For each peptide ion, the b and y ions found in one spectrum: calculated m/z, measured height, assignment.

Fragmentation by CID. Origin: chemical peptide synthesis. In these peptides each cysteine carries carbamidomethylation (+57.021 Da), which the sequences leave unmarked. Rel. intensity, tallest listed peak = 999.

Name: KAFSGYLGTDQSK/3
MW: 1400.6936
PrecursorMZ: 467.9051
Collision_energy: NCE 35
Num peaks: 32
147.113 6 y1
200.139 4 b2
234.145 15 y2
239.119 1 y4++
246.134 2 b5++
289.643 28 y5++
318.153 92 y6++
327.666 52 b6++
347.208 15 b3
362.203 42 y3
374.695 81 y7++
384.208 319 b7++
412.719 84 b8++
434.240 7 b4
456.227 471 y8++
463.243 1 b9++
477.230 72 y4
484.738 3 y9++
491.261 149 b5
520.756 16 b10++
528.254 4 y10++
578.278 105 y5
584.785 29 b11++
628.301 145 b12++
635.299 429 y6
637.307 37 y12++
654.325 999 b6
748.384 20 y7
767.409 196 b7
824.430 15 b8
925.478 1 b9
968.468 1 y9

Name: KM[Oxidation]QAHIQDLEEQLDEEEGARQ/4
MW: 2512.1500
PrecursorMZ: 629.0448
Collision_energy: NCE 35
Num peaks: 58
204.769 4 b5+++
216.122 6 y4++
238.120 1 b4++
276.138 3 b2
280.643 18 y5++
285.150 23 b7+++
303.178 312 y2
306.650 4 b5++
323.492 3 b8+++
345.164 22 y6++
361.187 1 b9+++
363.192 6 b6++
374.215 198 y3
404.196 9 b3
404.201 9 b10+++
409.686 45 y7++
427.221 24 b7++
431.236 760 y4
447.215 55 b11+++
467.199 64 y8++
475.233 10 b4
484.735 31 b8++
489.901 131 b12+++
523.741 66 y9++
541.277 50 b9++
560.279 469 y5
565.938 370 b14+++
587.770 56 y10++
605.798 222 b10++
612.292 48 b5
651.967 325 b16+++
652.292 325 y11++
670.319 217 b11++
680.315 22 y17+++
689.321 424 y6
694.981 686 b17+++
703.994 15 y18+++
716.813 13 y12++
725.376 84 b6
734.348 999 b12++
773.355 18 y13++
818.364 140 y7
830.868 5 y14++
848.404 559 b14++
853.435 5 b7
894.898 8 y15++
912.925 442 b15++
933.391 160 y8
968.462 67 b8
977.447 193 b16++
1041.968 14 b17++
1046.475 23 y9
1055.488 6 y18++
1070.479 39 b18++
1081.546 5 b9
1105.997 6 b19++
1119.517 6 y19++
1210.589 2 b10

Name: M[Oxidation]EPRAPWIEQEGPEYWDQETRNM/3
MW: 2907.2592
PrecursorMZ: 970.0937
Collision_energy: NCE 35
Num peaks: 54
301.142 4 b5++
374.138 4 b3
420.202 210 y3
442.708 10 b7++
447.193 18 y7++
499.250 105 b8++
521.250 329 y4
530.239 62 b4
540.232 45 y8++
563.771 121 b9++
601.276 168 b5
621.764 66 y9++
627.800 106 b10++
650.293 336 y5
686.285 28 y10++
692.322 812 b11++
698.329 70 b6
720.832 573 b12++
734.812 870 y11++
763.322 738 y12++
769.359 100 b13++
778.351 421 y6
827.844 151 y13++
833.880 745 b14++
884.408 437 b7
893.378 999 y7
915.412 980 b15++
956.394 95 y15++
997.492 510 b8
1008.451 943 b16++
1012.936 66 y16++
1065.965 616 b17++
1079.458 751 y8
1126.535 432 b9
1129.994 93 b18++
1154.502 193 y18++
1190.021 78 y19++
1194.516 576 b19++
1242.521 442 y9
1245.039 344 b20++
1254.594 196 b10
1316.598 470 y21++
1371.563 71 y10
1380.111 79 b22++
1381.119 566 y22++
1383.636 501 b11
1440.658 333 b12
1468.616 285 y11
1525.638 327 y12
1654.680 65 y13
1666.753 35 b14
1782.739 15 y14
1829.816 6 b15
1911.781 15 y15

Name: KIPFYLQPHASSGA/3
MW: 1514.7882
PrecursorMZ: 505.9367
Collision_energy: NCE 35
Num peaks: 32
147.076 8 y2
234.108 17 y3
242.186 96 b2
265.122 2 y6++
313.648 108 y7++
321.140 6 y4
325.189 14 b5++
339.239 12 b3
377.678 72 y8++
381.731 333 b6++
392.178 4 y5
434.220 95 y9++
445.760 644 b7++
486.307 53 b4
494.287 212 b8++
515.751 13 y10++
529.237 7 y6
562.816 10 b9++
589.285 21 y11++
598.335 12 b10++
626.289 654 y7
637.812 108 y12++
641.851 155 b11++
649.371 305 b5
685.367 320 b12++
694.354 31 y13++
713.878 999 b13++
754.348 157 y8
762.455 79 b6
867.432 14 y9
890.513 56 b7
987.566 1 b8

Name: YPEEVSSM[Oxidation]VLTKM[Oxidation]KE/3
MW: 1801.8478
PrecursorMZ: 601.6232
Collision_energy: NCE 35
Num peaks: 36
212.099 6 y3++
261.123 77 b2
276.147 60 y4++
276.155 60 y2
326.670 20 y5++
383.212 36 y6++
390.166 41 b3
423.191 33 y3
432.747 20 y7++
506.264 45 y8++
519.209 126 b4
549.780 68 y9++
551.286 78 y4
593.296 165 y10++
618.277 69 b5
642.831 243 y11++
652.333 137 y5
690.839 13 b12++
705.309 25 b6
707.352 274 y12++
764.357 92 b13++
765.417 136 y6
771.873 999 y13++
792.341 21 b7
820.400 479 y14++
828.405 180 b14++
864.486 41 y7
939.376 59 b8
1011.521 5 y8
1038.445 62 b9
1098.553 4 y9
1151.529 9 b10
1185.585 3 y10
1252.577 7 b11
1380.672 14 b12
1527.707 1 b13

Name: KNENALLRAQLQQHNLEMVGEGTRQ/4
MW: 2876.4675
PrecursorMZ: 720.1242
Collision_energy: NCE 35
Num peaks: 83
231.127 4 y4++
243.145 7 b2
279.138 1 b5++
295.648 3 y5++
303.178 18 y2
313.851 3 b8+++
324.159 5 y6++
335.680 2 b6++
337.530 8 b9+++
372.188 12 b3
373.693 8 y7++
380.216 4 b10+++
392.222 4 b7++
404.225 26 y3
417.910 4 b11+++
439.213 10 y8++
460.597 4 b12+++
461.247 244 y4
470.272 14 b8++
486.231 10 b4
500.240 4 y13+++
503.283 4 b13+++
503.735 4 y9++
505.791 7 b9++
542.927 12 y14+++
548.969 97 b14+++
557.268 40 b5
560.277 9 y10++
586.983 984 b15+++
590.289 155 y5
617.298 15 y11++
623.307 6 y16+++
624.678 556 b16+++
626.362 61 b11++
646.987 16 y17+++
647.311 999 y6
670.352 37 b6
685.828 112 y12++
690.391 71 b12++
711.372 464 b18+++
744.395 559 b19+++
746.379 430 y7
749.857 21 y13++
754.421 149 b13++
763.402 199 b20+++
774.410 14 y20+++
783.436 12 b7
798.089 50 y21+++
806.417 112 b21+++
822.950 227 b14++
825.424 69 b22+++
836.103 122 y22+++
870.428 24 y15++
877.420 401 y8
879.117 190 y23+++
879.972 186 b15++
917.131 841 y24+++
934.458 17 y16++
936.514 138 b16++
939.537 10 b8
969.976 13 y17++
1001.035 143 b17++
1006.462 366 y9
1010.574 13 b9
1066.555 145 b18++
1104.569 5 y19++
1116.089 28 b19++
1119.546 114 y10
1138.633 6 b10
1144.600 17 b20++
1161.111 7 y20++
1196.629 3 y21++
1209.121 3 b21++
1233.589 50 y11
1237.632 5 b22++
1251.717 6 b11
1253.651 3 y22++
1370.648 6 y12
1375.194 1 y24++
1379.775 13 b12
1498.707 1 y13
1507.834 2 b13
1739.849 1 y15

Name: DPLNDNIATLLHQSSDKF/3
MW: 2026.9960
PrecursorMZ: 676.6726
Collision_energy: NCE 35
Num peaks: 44
213.087 15 b2
292.140 1 y5++
294.181 27 y2
326.171 84 b3
356.169 3 y6++
409.208 7 y3
424.698 37 y7++
440.214 43 b4
481.241 22 y8++
496.240 14 y4
555.241 37 b5
583.272 40 y5
588.306 66 y10++
623.825 189 y11++
659.344 105 b12++
669.284 8 b6
680.367 10 y12++
711.331 33 y6
723.373 18 b13++
737.388 113 y13++
766.889 22 b14++
782.368 48 b7
794.902 190 y14++
810.405 24 b15++
848.390 87 y7
851.923 999 y15++
853.405 162 b8
867.918 92 b16++
908.465 395 y16++
931.966 76 b17++
954.453 19 b9
956.992 6 y17++
961.474 35 y8
1067.537 11 b10
1074.558 17 y9
1175.605 18 y10
1180.621 20 b11
1246.643 19 y11
1317.680 1 b12
1359.727 1 y12
1445.738 1 b13
1473.770 1 y13
1619.802 1 b15
1734.829 1 b16

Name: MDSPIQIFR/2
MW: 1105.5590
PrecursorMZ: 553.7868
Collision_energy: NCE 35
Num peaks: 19
175.119 85 y1
247.075 401 b2
282.169 3 y4++
322.187 617 y2
334.107 285 b3
338.711 30 y5++
387.237 308 y6++
430.753 999 y7++
431.159 999 b4
435.271 363 y3
488.267 143 y8++
563.330 386 y4
672.302 178 b6
676.414 170 y5
773.467 887 y6
785.386 324 b7
860.499 938 y7
932.455 145 b8
975.526 230 y8

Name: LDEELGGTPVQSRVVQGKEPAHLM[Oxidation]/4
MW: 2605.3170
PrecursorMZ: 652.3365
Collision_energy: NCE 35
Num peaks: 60
229.118 135 b2
244.120 4 y4++
279.137 38 y2
281.146 4 y7+++
300.153 2 y8+++
357.168 8 y6++
358.161 135 b3
375.862 5 y10+++
408.885 11 y11+++
416.196 13 y3
421.215 11 y7++
449.726 22 y8++
460.919 6 y12+++
487.203 463 b4
487.233 463 y4
489.929 17 y13+++
513.755 20 y9++
532.616 49 y14+++
563.290 17 y10++
565.638 23 y15+++
584.286 88 y5
597.989 504 y16+++
600.288 663 b5
631.672 332 y17+++
632.006 332 b18+++
657.309 26 b6
675.020 12 b19+++
690.874 13 y12++
691.849 5 b13++
707.371 20 b20+++
707.381 20 y20+++
713.329 57 y6
714.330 74 b7
731.050 10 b21+++
734.390 58 y13++
741.383 29 b14++
750.395 999 y21+++
776.736 21 b22+++
798.420 124 y14++
814.431 53 b23+++
815.378 99 b8
841.424 11 y7
847.954 56 y15++
854.947 47 b16++
883.458 13 b17++
896.480 383 y16++
898.445 58 y8
912.431 8 b9
947.505 17 b18++
975.515 31 y18++
1004.026 49 y19++
1011.499 7 b10
1026.504 21 y9
1060.553 13 b20++
1060.568 13 y20++
1125.089 1 y21++
1125.572 6 y10
1139.558 6 b11
1164.601 4 b22++
1224.641 1 y11

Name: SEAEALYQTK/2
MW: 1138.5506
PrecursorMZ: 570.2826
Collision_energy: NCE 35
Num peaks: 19
217.082 248 b2
248.160 89 y2
288.119 147 b3
362.205 3 y6++
376.219 215 y3
417.162 218 b4
462.245 833 y8++
488.199 210 b5
526.767 175 y9++
539.282 909 y4
601.283 448 b6
652.366 476 y5
723.404 617 y6
764.346 191 b7
852.446 296 y7
892.405 148 b8
923.483 999 y8
993.452 315 b9
1052.526 4 y9